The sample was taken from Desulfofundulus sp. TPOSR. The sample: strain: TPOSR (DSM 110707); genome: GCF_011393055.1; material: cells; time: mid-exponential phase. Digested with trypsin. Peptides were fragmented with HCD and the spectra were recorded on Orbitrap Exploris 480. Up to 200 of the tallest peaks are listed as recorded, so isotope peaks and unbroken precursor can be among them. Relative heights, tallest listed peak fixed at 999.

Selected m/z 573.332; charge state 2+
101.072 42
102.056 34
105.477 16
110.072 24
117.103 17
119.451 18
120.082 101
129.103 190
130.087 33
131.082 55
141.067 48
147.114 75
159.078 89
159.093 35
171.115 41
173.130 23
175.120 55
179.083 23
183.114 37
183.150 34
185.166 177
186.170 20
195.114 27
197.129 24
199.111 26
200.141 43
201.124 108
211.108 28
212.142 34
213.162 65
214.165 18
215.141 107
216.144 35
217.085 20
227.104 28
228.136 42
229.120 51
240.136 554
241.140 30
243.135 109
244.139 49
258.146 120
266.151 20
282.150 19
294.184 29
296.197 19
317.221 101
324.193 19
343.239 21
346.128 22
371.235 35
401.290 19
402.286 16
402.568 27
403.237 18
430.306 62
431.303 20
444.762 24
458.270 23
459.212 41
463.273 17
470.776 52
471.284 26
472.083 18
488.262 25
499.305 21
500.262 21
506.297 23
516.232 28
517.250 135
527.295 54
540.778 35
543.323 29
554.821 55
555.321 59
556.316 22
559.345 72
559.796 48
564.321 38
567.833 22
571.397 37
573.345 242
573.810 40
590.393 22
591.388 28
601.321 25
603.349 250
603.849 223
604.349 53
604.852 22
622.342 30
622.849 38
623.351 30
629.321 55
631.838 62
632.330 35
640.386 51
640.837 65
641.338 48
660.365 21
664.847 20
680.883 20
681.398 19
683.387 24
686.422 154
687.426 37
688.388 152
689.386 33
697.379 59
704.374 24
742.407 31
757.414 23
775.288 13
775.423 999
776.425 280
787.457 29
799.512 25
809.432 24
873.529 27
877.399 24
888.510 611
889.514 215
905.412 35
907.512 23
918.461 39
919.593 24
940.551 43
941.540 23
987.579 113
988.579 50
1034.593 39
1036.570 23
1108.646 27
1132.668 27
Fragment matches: y7 775.423, y8 888.510, b3-H2O 240.136, y7 M+1 776.425, y8 M+1 889.514, y1-H2O 129.103, int. VI-CO 185.166, y6 688.388, b3 258.146, y9 987.579, int. EL 243.135, int. TV 201.124, int. EL-CO 215.141, y3 317.221, b2 159.078, y1 147.114, y5 559.345, int. VI 213.162, y4 430.306, a2 131.082, y9 M+1 988.579, b2-H2O 141.067, int. ISEE 459.212, int. LG 171.115, precursor-H2O^2 564.321, int. TV-H2O 183.114, b4 371.235, int. EL-CO M+1 216.144, Imm-E 102.056, y6 M+1 689.386, y1-NH3 130.087, b3-H2O M+1 241.140, y8^2 444.762, int. TV-CO 173.130, b5 458.270, y7-H2O 757.414, int. SEE 346.128, a4 343.239, int. SE 217.085, int. VI-CO M+1 186.170, int. VI M+1 214.165
Top candidate: GTVISEELGLK (confidence 90%)
Formula: C50H88N12O18
Calculated monoisotopic mass: 1144.6340 Da
Bond coverage: 8 of 10
Measured neutral mass: 1144.649 Da
Stretches of unproven order: G1-T2, G9-L10